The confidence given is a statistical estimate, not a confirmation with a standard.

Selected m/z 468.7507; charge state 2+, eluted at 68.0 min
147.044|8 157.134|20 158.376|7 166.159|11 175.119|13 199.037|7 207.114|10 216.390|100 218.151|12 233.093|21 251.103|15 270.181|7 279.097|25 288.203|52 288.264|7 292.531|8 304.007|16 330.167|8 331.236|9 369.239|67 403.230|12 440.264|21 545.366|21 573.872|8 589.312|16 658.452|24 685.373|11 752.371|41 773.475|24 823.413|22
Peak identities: 175.119 is y1 +R; 288.203 is y2 +I; 403.230 is y3 +D; 589.312 is y4 +W; 752.371 is y5 +Y; 823.413 is y6 +A; 157.134 is a2
Best hit: LAYWDIR - 0.99
Modified residues: none | Chemical formula: C45H65N11O11 | Error: +0.4 ppm | Share of listed intensity explained: 28% | Bond coverage: 6 of 6 | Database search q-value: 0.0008 | Neutral mass: 935.487 Da
Probable co-eluting peptide: YDITLLAK, 2+, precursor 468.77. Ions: 218.151 is y2; 279.097 is b2; 331.236 is y3; 545.366 is y5; 658.452 is y6; 773.475 is y7

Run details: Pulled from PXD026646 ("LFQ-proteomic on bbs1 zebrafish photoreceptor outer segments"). The sample under study is from Danio rerio. The protein sample was treated with trypsin for digestion. Instrument and fragmentation method: Q Exactive HF, HCD.